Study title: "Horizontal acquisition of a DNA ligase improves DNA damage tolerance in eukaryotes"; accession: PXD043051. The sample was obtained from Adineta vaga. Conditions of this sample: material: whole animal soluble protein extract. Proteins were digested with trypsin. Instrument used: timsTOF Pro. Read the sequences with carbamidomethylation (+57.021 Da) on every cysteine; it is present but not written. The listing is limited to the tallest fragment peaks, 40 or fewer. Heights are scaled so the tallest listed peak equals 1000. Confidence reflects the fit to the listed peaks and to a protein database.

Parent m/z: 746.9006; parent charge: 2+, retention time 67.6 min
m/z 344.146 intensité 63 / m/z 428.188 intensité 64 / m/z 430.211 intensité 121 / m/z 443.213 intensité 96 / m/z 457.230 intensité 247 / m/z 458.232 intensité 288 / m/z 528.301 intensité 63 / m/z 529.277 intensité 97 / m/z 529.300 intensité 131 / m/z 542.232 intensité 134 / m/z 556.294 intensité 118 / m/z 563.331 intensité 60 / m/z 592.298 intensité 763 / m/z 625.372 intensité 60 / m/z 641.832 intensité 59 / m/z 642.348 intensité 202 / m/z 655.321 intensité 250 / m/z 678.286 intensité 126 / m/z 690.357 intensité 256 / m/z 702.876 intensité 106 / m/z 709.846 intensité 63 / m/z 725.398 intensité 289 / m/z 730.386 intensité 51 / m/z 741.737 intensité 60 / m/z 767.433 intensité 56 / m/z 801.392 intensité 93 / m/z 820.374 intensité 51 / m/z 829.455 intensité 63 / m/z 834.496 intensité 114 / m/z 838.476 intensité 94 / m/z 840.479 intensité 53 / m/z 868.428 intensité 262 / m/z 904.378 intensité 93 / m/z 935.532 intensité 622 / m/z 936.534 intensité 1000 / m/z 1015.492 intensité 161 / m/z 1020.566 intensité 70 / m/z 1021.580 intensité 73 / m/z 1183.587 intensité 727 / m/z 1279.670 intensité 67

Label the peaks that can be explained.
428.188 = y5, 542.232 = y6 +N, 655.321 = y7 +I, 868.428 = y9 +NV, 1015.492 = y10 +F, 1183.587 = y12 +PA, 592.298 = y12(2+), 641.832 = y13(2+) +V, 690.357 = y14(2+) +P, 625.372 = b6, 838.476 = b8 +NV, 430.211 = internal PAFN, 529.277 = internal PAFNV

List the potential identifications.
  LPVPAFNVINGGSHA - 0.99

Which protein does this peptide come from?
Enolase (XAT740_LOCUS17395, A0A814MP27, Adineta ricciae), residues 161 to 175 (not unique: other genes encoding it, 14).